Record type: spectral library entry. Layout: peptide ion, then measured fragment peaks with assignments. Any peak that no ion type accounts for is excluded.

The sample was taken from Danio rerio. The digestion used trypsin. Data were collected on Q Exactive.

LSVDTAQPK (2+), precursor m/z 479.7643
70.066; 1110 = Imm-P / 72.081; 4629 = Imm-V / 74.061; 291 = Imm-T /
84.045; 704 = Imm-Q-NH3 / 84.081; 840 = Imm-K-NH3 / 86.097; 10000 = Imm-L/I /
101.071; 791 = Imm-Q / 129.102; 1212 = y(1)-H2O / 130.086; 551 = y(1)-NH3 /
147.113; 1226 = y(1) / 159.113; 1072 = internal SV-CO / 173.128; 2559 = a(2) /
183.113; 423 = b(2)-H2O / 187.108; 591 = internal SV / 200.102; 313 = internal AQ /
201.123; 2069 = b(2) / 215.102; 368 = internal VD / 217.082; 388 = internal DT /
226.154; 555 = y(2)-H2O / 244.165; 3613 = y(2) / 282.181; 338 = b(3)-H2O /
301.150; 305 = internal TAQ / 354.215; 403 = y(3)-H2O / 355.197; 746 = y(3)-NH3 /
372.224; 389 = y(3) / 416.177; 304 = internal DTAQ / 443.259; 305 = y(4) /
470.760; 582 = parent-H2O++ / 544.308; 1304 = y(5) / 641.324; 355 = y(6)-H2O /
659.334; 2598 = y(6) / 758.404; 1322 = y(7) / 845.436; 1294 = y(8)
P(correct): 99%

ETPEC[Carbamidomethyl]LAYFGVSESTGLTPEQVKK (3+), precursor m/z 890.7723
199.108; 1979 = internal TP / 203.102; 1661 = a(2) / 213.087; 1064 = b(2)-H2O /
217.082; 1066 = internal SE / 227.102; 3982 = internal PE / 231.097; 834 = b(2) /
244.129; 1418 = internal GVS / 275.207; 1559 = y(2) / 345.158; 1511 = internal C[Carbamidomethyl]LA /
355.160; 2070 = internal PEQ / 364.718; 684 = y(6)++ / 368.160; 743 = internal YFG /
387.132; 4136 = internal PEC[Carbamidomethyl] / 454.227; 1407 = internal PEQV / 456.206; 803 = internal TPEQ /
500.218; 1938 = internal PEC[Carbamidomethyl]L / 571.254; 2639 = internal PEC[Carbamidomethyl]LA / 582.323; 833 = internal PEQVK /
702.371; 1226 = y(13)++ / 712.303; 660 = b(6)-H2O / 728.429; 10000 = y(6) /
734.317; 3828 = internal PEC[Carbamidomethyl]LAY / 829.478; 5044 = y(7) / 853.956; 1458 = y(16)++ /
935.483; 1278 = y(17)++ / 942.559; 1439 = y(8) / 970.999; 1240 = y(18)++ /
999.586; 4800 = y(9) / 1100.629; 2634 = y(10) / 1107.558; 956 = y(20)++ /
1187.663; 4192 = y(11) / 1220.601; 906 = y(22)++ / 1221.110; 1550 = y(22)++ isotope /
1316.713; 1395 = y(12) / 1403.738; 4983 = y(13) / 1559.823; 2139 = y(15) /
1706.910; 1257 = y(16)
P(correct): 99%

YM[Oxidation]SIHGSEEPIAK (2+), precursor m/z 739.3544
110.071; 4325 = Imm-H / 129.102; 9296 = y(1)-H2O / 130.086; 3441 = y(1)-NH3 /
136.075; 4610 = Imm-Y / 147.113; 7766 = y(1) / 200.139; 1751 = y(2)-H2O /
201.123; 1464 = y(2)-NH3 / 218.150; 10000 = y(2) / 247.108; 1390 = b(2)-CH4SO /
282.180; 1414 = internal PIA / 311.105; 4319 = b(2) / 334.139; 1888 = b(3)-CH4SO /
380.126; 2800 = b(3)-H2O / 398.136; 2926 = b(3) / 428.286; 8069 = y(4) /
484.246; 4494 = y(9)++ / 493.210; 1457 = b(4)-H2O / 574.236; 3200 = b(10)++ /
584.297; 2848 = y(11)++ / 641.300; 1393 = b(6)-CH4SO / 648.278; 1867 = b(5) /
707.356; 6382 = parent-CH4SO++ / 730.348; 1931 = parent-H2O++ / 773.400; 1696 = y(7) /
830.422; 8674 = y(8) / 921.372; 1281 = b(8) / 967.482; 9092 = y(9) /
1050.414; 4247 = b(9) / 1167.597; 2484 = y(11) / 1196.548; 1438 = b(11)-CH4SO
P(correct): 99%

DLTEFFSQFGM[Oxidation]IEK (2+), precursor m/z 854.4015
120.081; 4678 = Imm-F / 129.102; 1788 = y(1)-H2O / 130.086; 1130 = y(1)-NH3 /
147.112; 2373 = y(1) / 187.144; 605 = internal LT-CO / 197.128; 1042 = internal LT-H2O /
201.123; 10000 = a(2) / 203.103; 1659 = internal TE-CO / 213.087; 2170 = internal TE-H2O /
215.139; 1160 = internal LT / 229.118; 5571 = b(2) / 231.097; 4138 = internal TE /
243.134; 944 = internal IE / 249.123; 819 = internal EF-CO / 258.145; 1714 = y(2)-H2O /
267.149; 770 = internal FF-CO / 276.157; 1510 = y(2) / 277.118; 768 = internal EF /
295.144; 765 = internal FF / 312.155; 5742 = b(3)-H2O / 330.166; 2542 = b(3) /
360.154; 889 = internal TEF-H2O / 378.164; 2168 = internal TEF / 389.241; 1383 = y(3) /
441.198; 3398 = b(4)-H2O / 459.209; 1375 = b(4) / 529.298; 2651 = y(5)-CH4SO /
536.277; 618 = y(4) / 543.244; 656 = y(9)-NH3++ / 588.266; 1136 = b(5)-H2O /
593.295; 3293 = y(5) / 606.275; 790 = b(5) / 676.366; 2551 = y(6)-CH4SO /
740.363; 3401 = y(6) / 851.400; 1099 = y(7)-NH3 / 868.426; 870 = y(7) /
891.455; 4568 = y(8)-CH4SO / 955.455; 5552 = y(8) / 1038.527; 4587 = y(9)-CH4SO /
1102.521; 3823 = y(9) / 1185.594; 3179 = y(10)-CH4SO / 1249.593; 2627 = y(10) /
1314.644; 1340 = y(11)-CH4SO / 1378.636; 877 = y(11)
P(correct): 99%

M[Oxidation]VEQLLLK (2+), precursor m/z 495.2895
72.081; 5063 = Imm-V / 84.045; 1313 = Imm-E-H2O / 84.081; 2045 = Imm-K-NH3 /
86.097; 10000 = Imm-L/I / 101.071; 881 = Imm-Q / 102.055; 1170 = Imm-E /
129.102; 3220 = y(1)-H2O / 130.086; 1840 = y(1)-NH3 / 147.113; 3484 = y(1) /
183.112; 670 = b(2)-CH4SO / 219.116; 2937 = a(2) / 247.109; 782 = b(2) /
260.196; 1300 = y(2) / 353.180; 497 = internal EQL-H2O / 371.192; 511 = internal EQL /
373.279; 593 = y(3) / 463.289; 942 = parent-CH4SO++ / 486.365; 350 = y(4) /
553.299; 461 = b(5)-CH4SO / 597.395; 359 = y(5)-NH3 / 743.465; 1096 = y(6)
P(correct): 99%